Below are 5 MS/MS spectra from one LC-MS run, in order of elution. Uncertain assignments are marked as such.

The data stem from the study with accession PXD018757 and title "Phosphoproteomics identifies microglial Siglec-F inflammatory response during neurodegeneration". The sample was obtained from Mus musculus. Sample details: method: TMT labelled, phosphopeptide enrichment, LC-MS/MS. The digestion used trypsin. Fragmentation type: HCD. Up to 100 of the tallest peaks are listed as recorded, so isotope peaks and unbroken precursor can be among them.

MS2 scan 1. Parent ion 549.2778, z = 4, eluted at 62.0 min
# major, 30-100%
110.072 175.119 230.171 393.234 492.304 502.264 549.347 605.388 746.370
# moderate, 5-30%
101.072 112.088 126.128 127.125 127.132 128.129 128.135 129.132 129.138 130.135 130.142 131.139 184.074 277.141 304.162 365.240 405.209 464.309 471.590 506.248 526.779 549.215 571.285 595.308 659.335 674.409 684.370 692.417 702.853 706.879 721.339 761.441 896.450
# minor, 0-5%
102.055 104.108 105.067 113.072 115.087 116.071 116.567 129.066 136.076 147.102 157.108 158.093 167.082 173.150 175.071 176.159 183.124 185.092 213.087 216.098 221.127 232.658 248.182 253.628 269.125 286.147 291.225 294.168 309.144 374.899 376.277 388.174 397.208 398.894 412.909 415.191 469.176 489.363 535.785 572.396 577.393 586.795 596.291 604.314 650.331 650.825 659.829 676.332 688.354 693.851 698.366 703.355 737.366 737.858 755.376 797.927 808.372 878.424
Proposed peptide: [+229.1629]-YVLSSQHRPDIS[+79.9663]PTER, almost certain
Monoisotopic mass: 2193.0782 Da | Organism: Mus musculus | Order not fixed by the main ion series: S5-D10, I11-S12
Matched peaks: 101.072: immonium Q, 102.055: immonium E, 110.072: immonium H, 112.088: immonium R-NH3, 126.128: tag reporter, 127.125: tag reporter, 127.132: tag reporter, 128.129: tag reporter, 128.135: tag reporter, 129.132: tag reporter, 129.138: tag reporter, 130.135: tag reporter, 130.142: tag reporter, 131.139: tag reporter, 136.076: immonium Y, 157.108: y1-H2O, 158.093: y1-NH3, 175.071: int SS, 175.119: y1, 185.092: int PD-CO, 213.087: int PD, 216.098: int SQ, 230.171: cleaved tag, 294.168: int HR, 304.162: y2, 365.240: a1, 393.234: b1, 405.209: y3, 464.309: a2, 471.590: b10^3, 492.304: b2, 502.264: y4, 506.248: int HRPD, 526.779: y9-H3PO4^2, 571.285: y5-H3PO4, 577.393: a3, 595.308: y10-H3PO4^2, 605.388: b3, 659.335: y11-H3PO4^2, 674.409: b4-H2O, 684.370: y6-H3PO4, 692.417: b4, 698.366: b10-NH3^2, 702.853: y12-H3PO4^2, 703.355: y12-H3PO4^2 isotope, 706.879: b10^2, 746.370: y13-H3PO4^2, 761.441: b5-H2O, 797.927: b12-H3PO4^2, 896.450: y8-H3PO4

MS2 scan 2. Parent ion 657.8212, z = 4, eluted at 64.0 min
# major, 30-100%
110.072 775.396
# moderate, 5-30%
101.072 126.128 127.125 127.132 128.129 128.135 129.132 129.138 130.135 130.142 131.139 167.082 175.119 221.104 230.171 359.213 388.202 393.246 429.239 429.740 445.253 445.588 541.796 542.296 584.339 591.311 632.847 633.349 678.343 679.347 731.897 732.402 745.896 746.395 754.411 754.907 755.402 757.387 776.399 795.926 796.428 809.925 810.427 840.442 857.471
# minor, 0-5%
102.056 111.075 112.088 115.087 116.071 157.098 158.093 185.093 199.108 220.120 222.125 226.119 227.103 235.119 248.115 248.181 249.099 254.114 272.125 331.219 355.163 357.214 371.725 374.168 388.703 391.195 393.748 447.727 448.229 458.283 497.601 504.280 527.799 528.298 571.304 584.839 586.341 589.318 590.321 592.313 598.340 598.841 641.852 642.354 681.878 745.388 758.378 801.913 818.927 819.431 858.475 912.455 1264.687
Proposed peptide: [+229.1629]-EVQRDPQLS[+79.9663]PEQHPSSLSER, almost certain
Monoisotopic mass: 2627.2544 Da | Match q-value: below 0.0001 | Organism: Mus musculus | Order not fixed by the main ion series: P6-Q7, S9-Q12, S18-E19
Matched peaks: 101.072: immonium Q, 102.056: immonium E, 110.072: immonium H, 111.075: immonium H isotope, 112.088: immonium R-NH3, 126.128: tag reporter, 127.125: tag reporter, 127.132: tag reporter, 128.129: tag reporter, 128.135: tag reporter, 129.132: tag reporter, 129.138: tag reporter, 130.135: tag reporter, 130.142: tag reporter, 131.139: tag reporter, 157.098: int PS-CO, 158.093: y1-NH3, 167.082: int PS-H2O, 175.119: y1, 185.093: int PS, 199.108: int PE-CO, 226.119: int PQ, 227.103: int PE, 230.171: cleaved tag, 235.119: int HP, 254.114: int PSS-H2O, 272.125: int PSS, 331.219: a1, 355.163: int PEQ, 359.213: b1, 371.725: b4^2, 374.168: y3-NH3, 388.202: y7^2, 388.703: y7^2 isotope, 391.195: y3, 429.239: b5^2, 429.740: b5^2 isotope, 447.727: y8-H2O^2, 448.229: y8-H2O^2 isotope, 458.283: b2, 504.280: y4, 541.796: b7^2, 542.296: b7^2 isotope, 586.341: b3, 591.311: y5, 592.313: y5 isotope, 598.340: b8^2, 598.841: b8^2 isotope, 632.847: b9-H3PO4^2, 633.349: b9-H3PO4^2 isotope, 678.343: y6, 679.347: y6 isotope, 745.896: b11-H3PO4^2, 746.395: b11-H3PO4^2 isotope, 757.387: y7-H2O, 775.396: y7, 776.399: y7 isotope, 809.925: b12-H3PO4^2, 810.427: b12-H3PO4^2 isotope, 840.442: b5-NH3, 857.471: b5, 858.475: b5 isotope, 912.455: y8, 1264.687: b9-H3PO4

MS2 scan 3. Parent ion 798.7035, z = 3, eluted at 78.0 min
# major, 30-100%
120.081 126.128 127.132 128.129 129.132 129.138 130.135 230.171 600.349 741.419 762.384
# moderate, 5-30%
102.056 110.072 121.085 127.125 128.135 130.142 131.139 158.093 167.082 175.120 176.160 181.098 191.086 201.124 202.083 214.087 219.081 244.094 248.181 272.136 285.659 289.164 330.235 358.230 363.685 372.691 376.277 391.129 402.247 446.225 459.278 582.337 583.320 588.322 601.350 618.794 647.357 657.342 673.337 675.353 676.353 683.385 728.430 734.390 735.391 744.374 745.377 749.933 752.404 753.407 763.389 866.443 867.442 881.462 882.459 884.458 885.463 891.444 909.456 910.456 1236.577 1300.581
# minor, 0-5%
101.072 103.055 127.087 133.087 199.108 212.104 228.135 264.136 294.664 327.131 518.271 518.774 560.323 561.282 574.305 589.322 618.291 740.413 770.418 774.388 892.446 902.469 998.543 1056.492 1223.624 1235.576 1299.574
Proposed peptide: [+229.1629]-QTESSFM[+15.9949]AGDINST[+79.9663]PTLNR, almost certain
Monoisotopic mass: 2393.0773 Da | Organism: Mus musculus | Order not fixed by the main ion series: A8-D10, I11-T14, P15-T16
Matched peaks: 101.072: immonium Q, 102.056: immonium E, 120.081: immonium F, 121.085: immonium F isotope, 126.128: tag reporter, 127.125: tag reporter, 127.132: tag reporter, 128.129: tag reporter, 128.135: tag reporter, 129.132: tag reporter, 129.138: tag reporter, 130.135: tag reporter, 130.142: tag reporter, 131.139: tag reporter, 158.093: y1-NH3, 175.120: y1, 181.098: int PT-H2O, 191.086: int M[+15.9949]A-CO, 199.108: int PT, 202.083: int NS, 219.081: int M[+15.9949]A, 228.135: int IN, 230.171: cleaved tag, 244.094: int AGD, 272.136: y2-NH3, 289.164: y2, 330.235: a1, 358.230: b1, 391.129: int M[+15.9949]AGD, 402.247: y3, 459.278: b2, 560.323: a3, 582.337: y5-H2O, 583.320: y5-NH3, 588.322: b3, 589.322: b3 isotope, 600.349: y5, 601.350: y5 isotope, 647.357: a4, 657.342: b4-H2O, 675.353: b4, 676.353: b4 isotope, 683.385: y6-H3PO4, 734.390: a5, 735.391: a5 isotope, 744.374: b5-H2O, 745.377: b5-H2O isotope, 762.384: b5, 763.389: b5 isotope, 770.418: y7-H3PO4, 881.462: a6, 882.459: a6 isotope, 884.458: y8-H3PO4, 885.463: y8-H3PO4 isotope, 891.444: b6-H2O, 892.446: b6-H2O isotope, 909.456: b6, 910.456: b6 isotope, 1056.492: b7, 1235.576: b10-CH4SO, 1299.574: b10

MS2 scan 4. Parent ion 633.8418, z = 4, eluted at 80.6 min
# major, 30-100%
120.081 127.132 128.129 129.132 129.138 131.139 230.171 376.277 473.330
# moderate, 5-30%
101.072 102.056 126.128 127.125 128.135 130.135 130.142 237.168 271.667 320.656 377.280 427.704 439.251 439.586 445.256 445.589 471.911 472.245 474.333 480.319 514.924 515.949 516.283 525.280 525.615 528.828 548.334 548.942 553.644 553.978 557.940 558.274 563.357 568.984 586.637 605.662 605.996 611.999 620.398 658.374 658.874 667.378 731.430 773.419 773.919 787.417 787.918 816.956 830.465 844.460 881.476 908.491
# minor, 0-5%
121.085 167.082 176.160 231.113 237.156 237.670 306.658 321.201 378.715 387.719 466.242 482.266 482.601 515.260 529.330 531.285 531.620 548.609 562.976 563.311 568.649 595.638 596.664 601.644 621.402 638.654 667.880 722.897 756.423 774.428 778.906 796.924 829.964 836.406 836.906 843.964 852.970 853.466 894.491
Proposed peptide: [+229.1629]-SRS[+79.9663]VDK[+229.1629]SDEELQFPK[+229.1629], more likely than not; else [+229.1629]-S[+79.9663]RSVDK[+229.1629]SDEELQFPK[+229.1629], less likely
Organism: Mus musculus
Matched peaks (best match): 101.072: immonium Q, 102.056: immonium E, 120.081: immonium F, 121.085: immonium F isotope, 126.128: tag reporter, 127.125: tag reporter, 127.132: tag reporter, 128.129: tag reporter, 128.135: tag reporter, 129.132: tag reporter, 129.138: tag reporter, 130.135: tag reporter, 130.142: tag reporter, 131.139: tag reporter, 230.171: cleaved tag, 237.156: b2^2, 237.168: y2^2, 237.670: y2^2 isotope, 271.667: b3-H3PO4^2, 320.656: b3^2, 321.201: b4-H3PO4^2, 376.277: y1, 377.280: y1 isotope, 378.715: b5-H3PO4^2, 427.704: b5^2, 471.911: b8^3, 472.245: b8^3 isotope, 473.330: y2, 474.333: y2 isotope, 514.924: b9^3, 515.260: b9^3 isotope, 557.940: b10^3, 558.274: b10^3 isotope, 595.638: b11^3, 620.398: y3, 621.402: y3 isotope, 658.374: b8-H3PO4^2, 658.874: b8-H3PO4^2 isotope, 722.897: b9-H3PO4^2, 731.430: y4-NH3, 756.423: b5-H3PO4, 787.417: b10-H3PO4^2, 787.918: b10-H3PO4^2 isotope, 836.406: b10^2, 836.906: b10^2 isotope, 843.964: b11-H3PO4^2, 844.460: b11-H3PO4^2 isotope

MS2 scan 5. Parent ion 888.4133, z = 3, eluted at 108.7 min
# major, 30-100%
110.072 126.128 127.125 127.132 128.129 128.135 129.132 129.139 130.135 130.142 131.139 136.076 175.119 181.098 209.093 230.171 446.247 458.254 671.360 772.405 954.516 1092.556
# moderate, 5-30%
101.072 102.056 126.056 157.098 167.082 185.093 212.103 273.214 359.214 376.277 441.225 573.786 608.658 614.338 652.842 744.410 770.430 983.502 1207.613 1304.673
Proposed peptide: [+229.1629]-ESPAGTPNPT[+79.9663]PPSS[+79.9663]PSVGGVPWR, more likely than not; else [+229.1629]-ESPAGTPNPT[+79.9663]PPS[+79.9663]SPSVGGVPWR, less likely
Organism: Mus musculus
Matched peaks (best match): 102.056: immonium E, 126.128: tag reporter, 127.125: tag reporter, 127.132: tag reporter, 128.129: tag reporter, 128.135: tag reporter, 129.132: tag reporter, 129.139: tag reporter, 130.135: tag reporter, 130.142: tag reporter, 131.139: tag reporter, 157.098: int VG, 167.082: int SP-H2O, 175.119: y1, 185.093: int SP, 212.103: int PN, 230.171: cleaved tag, 359.214: b1, 441.225: y3-NH3, 446.247: b2, 458.254: y3, 614.338: b4, 652.842: y13-H3PO4^2, 671.360: b5, 744.410: a6, 770.430: y7, 772.405: b6, 954.516: y9, 983.502: b8, 1207.613: y12-H3PO4, 1304.673: y13-H3PO4